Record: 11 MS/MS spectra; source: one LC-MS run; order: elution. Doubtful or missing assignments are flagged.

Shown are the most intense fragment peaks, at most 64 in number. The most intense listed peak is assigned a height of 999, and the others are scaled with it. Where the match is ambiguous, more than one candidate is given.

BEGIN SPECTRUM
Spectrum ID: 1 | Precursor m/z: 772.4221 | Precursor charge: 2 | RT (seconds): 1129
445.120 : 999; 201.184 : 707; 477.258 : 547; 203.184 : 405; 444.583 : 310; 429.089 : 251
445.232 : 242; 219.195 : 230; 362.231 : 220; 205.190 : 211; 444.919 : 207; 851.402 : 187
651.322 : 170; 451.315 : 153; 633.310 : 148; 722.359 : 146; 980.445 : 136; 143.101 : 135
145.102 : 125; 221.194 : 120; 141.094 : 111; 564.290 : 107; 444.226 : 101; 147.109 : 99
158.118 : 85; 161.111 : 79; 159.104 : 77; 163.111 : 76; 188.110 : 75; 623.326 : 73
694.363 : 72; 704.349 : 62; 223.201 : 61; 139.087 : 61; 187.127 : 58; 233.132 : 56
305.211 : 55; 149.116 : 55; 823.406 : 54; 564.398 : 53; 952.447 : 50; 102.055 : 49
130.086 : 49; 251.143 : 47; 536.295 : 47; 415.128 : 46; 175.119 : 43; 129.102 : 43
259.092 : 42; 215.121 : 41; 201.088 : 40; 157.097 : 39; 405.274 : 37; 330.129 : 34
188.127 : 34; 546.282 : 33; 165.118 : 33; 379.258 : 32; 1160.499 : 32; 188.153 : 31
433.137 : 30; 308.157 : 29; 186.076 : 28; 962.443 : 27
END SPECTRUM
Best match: [iTRAQ8plex]-GDSSAEELK[iTRAQ8plex]
Estimated confidence: very strong, 99%
Error: -3.5 ppm
Bond coverage: 8 of 8
Measured neutral mass: 1542.830 Da
Fragment ions: 102.055 -> immonium E | 305.211 -> cleaved tag | 330.129 -> AEE internal | 362.231 -> b_1 | 451.315 -> y_1 | 477.258 -> b_2 | 536.295 -> a_3 | 546.282 -> b_3-H2O | 564.290 -> b_3 | 564.398 -> y_2 | 623.326 -> a_4 | 633.310 -> b_4-H2O | 651.322 -> b_4 | 694.363 -> a_5 | 704.349 -> b_5-H2O | 722.359 -> b_5 | 823.406 -> a_6 | 851.402 -> b_6 | 952.447 -> a_7 | 962.443 -> b_7-H2O | 980.445 -> b_7

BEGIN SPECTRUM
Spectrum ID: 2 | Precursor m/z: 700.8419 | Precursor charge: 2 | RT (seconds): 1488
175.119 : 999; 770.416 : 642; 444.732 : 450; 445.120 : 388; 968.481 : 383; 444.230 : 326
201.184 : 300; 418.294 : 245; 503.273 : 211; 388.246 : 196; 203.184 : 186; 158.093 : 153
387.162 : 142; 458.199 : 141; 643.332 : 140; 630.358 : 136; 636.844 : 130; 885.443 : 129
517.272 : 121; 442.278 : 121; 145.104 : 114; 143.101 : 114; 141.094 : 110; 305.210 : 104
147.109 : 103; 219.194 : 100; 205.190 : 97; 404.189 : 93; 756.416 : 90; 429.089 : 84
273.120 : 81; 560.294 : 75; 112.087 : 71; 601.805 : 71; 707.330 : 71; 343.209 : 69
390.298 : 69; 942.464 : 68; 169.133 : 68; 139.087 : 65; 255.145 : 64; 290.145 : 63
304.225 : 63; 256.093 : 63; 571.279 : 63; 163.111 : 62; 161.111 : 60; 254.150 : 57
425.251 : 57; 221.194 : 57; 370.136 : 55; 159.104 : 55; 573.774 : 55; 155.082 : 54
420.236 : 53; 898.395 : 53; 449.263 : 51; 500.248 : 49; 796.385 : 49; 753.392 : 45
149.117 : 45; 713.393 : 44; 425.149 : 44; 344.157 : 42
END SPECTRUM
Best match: none found
Measured neutral mass: 1399.669 Da

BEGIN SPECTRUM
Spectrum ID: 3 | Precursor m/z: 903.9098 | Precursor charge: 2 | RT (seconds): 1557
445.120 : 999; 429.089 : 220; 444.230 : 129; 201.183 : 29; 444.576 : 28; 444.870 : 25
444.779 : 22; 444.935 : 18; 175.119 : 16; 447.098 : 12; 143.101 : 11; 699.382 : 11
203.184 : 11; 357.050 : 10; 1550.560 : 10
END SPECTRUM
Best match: no reliable match
Measured neutral mass: 1805.805 Da

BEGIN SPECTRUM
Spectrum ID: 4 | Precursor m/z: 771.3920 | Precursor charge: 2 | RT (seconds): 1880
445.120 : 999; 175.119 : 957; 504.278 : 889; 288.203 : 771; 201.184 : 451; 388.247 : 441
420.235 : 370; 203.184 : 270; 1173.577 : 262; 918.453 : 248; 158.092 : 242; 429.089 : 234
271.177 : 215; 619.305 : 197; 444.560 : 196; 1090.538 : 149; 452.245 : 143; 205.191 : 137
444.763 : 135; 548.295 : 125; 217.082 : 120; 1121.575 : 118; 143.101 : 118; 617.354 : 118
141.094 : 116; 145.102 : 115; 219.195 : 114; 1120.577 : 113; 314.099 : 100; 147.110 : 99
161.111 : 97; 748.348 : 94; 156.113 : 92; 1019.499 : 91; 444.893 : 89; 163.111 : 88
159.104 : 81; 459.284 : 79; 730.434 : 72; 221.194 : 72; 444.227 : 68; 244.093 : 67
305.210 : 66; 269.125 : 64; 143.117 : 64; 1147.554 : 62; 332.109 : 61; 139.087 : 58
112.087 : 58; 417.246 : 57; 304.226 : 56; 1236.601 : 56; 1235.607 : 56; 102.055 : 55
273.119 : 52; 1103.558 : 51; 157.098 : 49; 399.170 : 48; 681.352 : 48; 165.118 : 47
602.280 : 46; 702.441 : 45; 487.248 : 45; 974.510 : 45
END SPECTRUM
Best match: [iTRAQ8plex]-M[Oxidation]ATGIEDSELR
Estimated confidence: very strong, 99%
Error: -1.0 ppm
Bond coverage: 10 of 10
Measured neutral mass: 1540.769 Da
Fragment ions: 102.055 -> immonium E | 112.087 -> immonium R-NH3 | 158.092 -> y_1-NH3 | 175.119 -> y_1 | 271.177 -> y_2-NH3 | 288.203 -> y_2 | 305.210 -> cleaved tag | 314.099 -> EDS-H2O internal | 332.109 -> EDS internal | 417.246 -> y_3 | 452.245 -> b_1 | 459.284 -> b_2-CH4SO | 487.248 -> y_4-NH3 | 504.278 -> y_4 | 602.280 -> y_5-NH3 | 617.354 -> b_4-CH4SO | 619.305 -> y_5 | 681.352 -> b_4 | 730.434 -> b_5-CH4SO | 748.348 -> y_6 | 918.453 -> y_8 | 974.510 -> b_7-CH4SO | 1019.499 -> y_9 | 1090.538 -> y_10

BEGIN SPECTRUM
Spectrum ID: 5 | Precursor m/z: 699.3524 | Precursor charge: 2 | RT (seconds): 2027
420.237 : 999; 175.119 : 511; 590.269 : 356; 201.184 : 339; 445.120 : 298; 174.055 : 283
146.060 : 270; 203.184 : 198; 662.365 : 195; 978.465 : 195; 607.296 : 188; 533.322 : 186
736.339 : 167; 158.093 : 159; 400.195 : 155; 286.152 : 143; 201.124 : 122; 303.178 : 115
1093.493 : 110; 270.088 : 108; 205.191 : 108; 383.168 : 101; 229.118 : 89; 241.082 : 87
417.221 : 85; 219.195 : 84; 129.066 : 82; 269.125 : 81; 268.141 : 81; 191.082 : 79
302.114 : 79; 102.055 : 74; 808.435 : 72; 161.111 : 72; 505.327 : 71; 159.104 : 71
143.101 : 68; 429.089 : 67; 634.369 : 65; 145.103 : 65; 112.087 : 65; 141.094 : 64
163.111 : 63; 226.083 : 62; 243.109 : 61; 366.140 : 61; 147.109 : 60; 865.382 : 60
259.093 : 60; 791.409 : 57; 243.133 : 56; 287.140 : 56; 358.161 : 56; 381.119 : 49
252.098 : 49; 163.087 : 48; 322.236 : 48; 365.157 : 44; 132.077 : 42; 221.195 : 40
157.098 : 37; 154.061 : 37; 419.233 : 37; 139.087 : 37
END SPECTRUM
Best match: no peptide assigned
Measured neutral mass: 1396.690 Da

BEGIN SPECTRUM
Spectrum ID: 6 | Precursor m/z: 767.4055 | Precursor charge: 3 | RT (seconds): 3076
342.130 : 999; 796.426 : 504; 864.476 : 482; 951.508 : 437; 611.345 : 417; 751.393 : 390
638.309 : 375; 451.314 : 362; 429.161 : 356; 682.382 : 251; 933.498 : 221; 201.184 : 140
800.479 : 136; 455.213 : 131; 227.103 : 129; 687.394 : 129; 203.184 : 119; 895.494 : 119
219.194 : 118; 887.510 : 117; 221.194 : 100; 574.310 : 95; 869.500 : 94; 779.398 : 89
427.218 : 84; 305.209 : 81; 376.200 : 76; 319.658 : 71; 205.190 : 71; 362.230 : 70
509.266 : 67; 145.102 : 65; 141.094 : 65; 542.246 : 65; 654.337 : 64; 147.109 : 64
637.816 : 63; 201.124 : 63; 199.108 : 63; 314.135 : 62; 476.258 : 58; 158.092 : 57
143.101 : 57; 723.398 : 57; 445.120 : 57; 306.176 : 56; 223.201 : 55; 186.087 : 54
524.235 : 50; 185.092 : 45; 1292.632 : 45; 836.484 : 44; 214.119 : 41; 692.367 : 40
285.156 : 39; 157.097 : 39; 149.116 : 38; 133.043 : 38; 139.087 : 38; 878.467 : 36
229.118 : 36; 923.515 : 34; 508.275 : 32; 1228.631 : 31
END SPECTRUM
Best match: [iTRAQ8plex]-GM[Oxidation]ELLSPEDLVNAC[Carbamidomethyl]K[iTRAQ8plex]
Estimated confidence: very strong, 99%
Error: -2.9 ppm
Bond coverage: 12 of 14
Measured neutral mass: 2299.195 Da
Fragment ions: 133.043 -> immonium C(cam) | 157.097 -> SP-CO internal | 158.092 -> NA-CO internal | 185.092 -> SP internal | 186.087 -> NA internal | 199.108 -> PE-CO internal | 201.124 -> LS internal | 214.119 -> VN internal | 227.103 -> PE internal | 229.118 -> DL internal | 285.156 -> VNA internal | 305.209 -> cleaved tag | 306.176 -> y_2++ | 314.135 -> SPE internal | 342.130 -> PED internal | 362.230 -> b_1 | 427.218 -> LSPE internal | 429.161 -> SPED internal | 451.314 -> y_1 | 455.213 -> PEDL internal | 509.266 -> b_2 | 574.310 -> b_3-CH4SO | 611.345 -> y_2 | 638.309 -> b_3 | 682.382 -> y_3 | 687.394 -> b_4-CH4SO | 723.398 -> a_4 | 751.393 -> b_4 | 779.398 -> y_4-NH3 | 796.426 -> y_4 | 800.479 -> b_5-CH4SO | 836.484 -> a_5 | 864.476 -> b_5 | 878.467 -> y_5-NH3 | 887.510 -> b_6-CH4SO | 895.494 -> y_5 | 923.515 -> a_6 | 933.498 -> b_6-H2O | 951.508 -> b_6 | 1228.631 -> b_9-CH4SO | 1292.632 -> b_9

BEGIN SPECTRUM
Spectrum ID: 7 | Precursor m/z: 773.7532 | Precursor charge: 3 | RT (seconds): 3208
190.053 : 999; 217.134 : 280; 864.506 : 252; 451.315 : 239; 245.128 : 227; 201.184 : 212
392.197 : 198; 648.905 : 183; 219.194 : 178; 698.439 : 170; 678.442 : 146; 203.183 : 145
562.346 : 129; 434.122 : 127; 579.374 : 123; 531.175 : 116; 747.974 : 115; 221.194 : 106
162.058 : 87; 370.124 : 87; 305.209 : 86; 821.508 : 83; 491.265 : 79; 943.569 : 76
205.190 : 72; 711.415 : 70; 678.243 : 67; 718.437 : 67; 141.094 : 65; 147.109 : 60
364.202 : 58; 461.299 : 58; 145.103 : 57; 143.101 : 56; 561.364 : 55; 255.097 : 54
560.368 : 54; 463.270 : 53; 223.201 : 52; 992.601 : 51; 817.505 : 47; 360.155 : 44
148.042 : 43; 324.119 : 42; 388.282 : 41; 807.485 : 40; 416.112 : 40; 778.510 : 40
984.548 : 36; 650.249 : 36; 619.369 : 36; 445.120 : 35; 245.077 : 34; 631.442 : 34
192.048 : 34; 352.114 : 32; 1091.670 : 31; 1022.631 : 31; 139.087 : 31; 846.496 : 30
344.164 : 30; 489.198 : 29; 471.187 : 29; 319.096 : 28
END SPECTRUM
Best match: no peptide assigned
Measured neutral mass: 2318.238 Da

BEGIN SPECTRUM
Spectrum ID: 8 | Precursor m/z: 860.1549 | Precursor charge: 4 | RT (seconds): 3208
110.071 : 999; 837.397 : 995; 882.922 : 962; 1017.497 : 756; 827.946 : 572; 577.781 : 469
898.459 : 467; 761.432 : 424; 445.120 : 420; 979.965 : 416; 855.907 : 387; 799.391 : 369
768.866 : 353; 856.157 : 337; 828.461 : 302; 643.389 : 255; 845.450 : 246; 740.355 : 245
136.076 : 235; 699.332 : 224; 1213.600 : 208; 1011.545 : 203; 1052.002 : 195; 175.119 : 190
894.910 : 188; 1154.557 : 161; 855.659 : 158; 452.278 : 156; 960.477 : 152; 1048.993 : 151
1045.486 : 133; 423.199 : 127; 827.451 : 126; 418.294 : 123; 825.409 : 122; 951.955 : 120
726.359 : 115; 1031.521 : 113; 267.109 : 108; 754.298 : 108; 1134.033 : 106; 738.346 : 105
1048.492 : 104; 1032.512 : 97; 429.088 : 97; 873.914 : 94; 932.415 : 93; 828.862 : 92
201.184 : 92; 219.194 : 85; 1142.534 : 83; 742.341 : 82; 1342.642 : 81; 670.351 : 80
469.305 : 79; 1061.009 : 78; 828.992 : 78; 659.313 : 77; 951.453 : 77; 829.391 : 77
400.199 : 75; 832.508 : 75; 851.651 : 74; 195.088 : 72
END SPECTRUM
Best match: unassigned
Measured neutral mass: 3436.590 Da

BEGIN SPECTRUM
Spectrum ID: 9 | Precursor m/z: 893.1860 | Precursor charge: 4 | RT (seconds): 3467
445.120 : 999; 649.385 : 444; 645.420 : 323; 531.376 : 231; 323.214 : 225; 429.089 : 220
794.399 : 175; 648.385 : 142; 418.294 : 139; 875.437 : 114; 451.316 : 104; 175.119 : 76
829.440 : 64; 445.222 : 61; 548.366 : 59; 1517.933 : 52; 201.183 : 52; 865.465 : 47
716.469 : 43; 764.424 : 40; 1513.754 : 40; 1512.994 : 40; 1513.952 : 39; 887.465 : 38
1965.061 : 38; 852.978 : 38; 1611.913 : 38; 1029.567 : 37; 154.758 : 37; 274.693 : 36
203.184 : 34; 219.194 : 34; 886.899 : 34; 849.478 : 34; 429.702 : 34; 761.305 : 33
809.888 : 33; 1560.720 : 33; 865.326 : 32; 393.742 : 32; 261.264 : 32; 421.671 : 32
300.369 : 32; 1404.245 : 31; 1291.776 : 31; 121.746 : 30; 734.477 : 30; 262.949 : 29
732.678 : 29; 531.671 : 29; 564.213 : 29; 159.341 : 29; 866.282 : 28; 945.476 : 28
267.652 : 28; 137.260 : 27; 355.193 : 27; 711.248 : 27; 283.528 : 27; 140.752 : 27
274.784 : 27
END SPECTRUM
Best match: unidentified
Measured neutral mass: 3568.715 Da

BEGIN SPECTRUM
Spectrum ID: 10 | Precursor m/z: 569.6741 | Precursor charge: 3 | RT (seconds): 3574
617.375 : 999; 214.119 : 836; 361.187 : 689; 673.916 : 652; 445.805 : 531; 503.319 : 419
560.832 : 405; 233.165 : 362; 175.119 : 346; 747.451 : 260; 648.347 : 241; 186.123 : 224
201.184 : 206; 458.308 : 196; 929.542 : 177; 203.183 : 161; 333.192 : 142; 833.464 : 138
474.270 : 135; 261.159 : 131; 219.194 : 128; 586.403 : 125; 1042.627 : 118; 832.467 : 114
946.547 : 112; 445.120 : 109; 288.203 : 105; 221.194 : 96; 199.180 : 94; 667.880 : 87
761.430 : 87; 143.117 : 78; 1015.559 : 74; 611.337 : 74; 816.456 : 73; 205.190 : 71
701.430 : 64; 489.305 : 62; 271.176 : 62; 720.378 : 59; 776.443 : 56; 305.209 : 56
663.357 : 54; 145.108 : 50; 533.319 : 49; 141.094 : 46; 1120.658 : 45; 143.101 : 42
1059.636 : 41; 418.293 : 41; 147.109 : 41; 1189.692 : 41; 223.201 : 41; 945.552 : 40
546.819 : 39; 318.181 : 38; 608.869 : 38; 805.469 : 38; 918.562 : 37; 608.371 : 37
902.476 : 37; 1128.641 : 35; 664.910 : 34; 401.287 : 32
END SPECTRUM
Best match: [iTRAQ8plex]-QTLNLITM[Oxidation]LAIR
Estimated confidence: weak, 40%
Measured neutral mass: 1706.000 Da
Fragment ions: 175.119 -> y_1 | 271.176 -> y_2-NH3 | 288.203 -> y_2 | 305.209 -> cleaved tag | 720.378 -> y_6 | 761.430 -> b_4 | 816.456 -> y_7-NH3 | 833.464 -> y_7 | 929.542 -> y_8-NH3 | 946.547 -> y_8 | 1042.627 -> y_9-H2O

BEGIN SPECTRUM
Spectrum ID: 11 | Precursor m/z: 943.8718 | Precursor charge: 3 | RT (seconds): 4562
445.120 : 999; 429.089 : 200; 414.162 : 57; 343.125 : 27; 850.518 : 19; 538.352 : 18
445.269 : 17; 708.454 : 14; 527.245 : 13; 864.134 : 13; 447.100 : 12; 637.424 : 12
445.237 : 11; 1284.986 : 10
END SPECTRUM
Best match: no peptide assigned
Measured neutral mass: 2828.594 Da

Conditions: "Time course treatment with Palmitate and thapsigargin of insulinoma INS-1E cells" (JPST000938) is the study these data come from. Sampled organism(s): Rattus rattus. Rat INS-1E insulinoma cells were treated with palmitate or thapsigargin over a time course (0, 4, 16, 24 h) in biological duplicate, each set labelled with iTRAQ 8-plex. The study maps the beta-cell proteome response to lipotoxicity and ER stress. Conditions of this sample: material: INS-1E insulinoma cells; strain: INS-1E. enzyme=trypsin. The instrument in this experiment was LTQ Orbitrap Velos; ions were fragmented by HCD.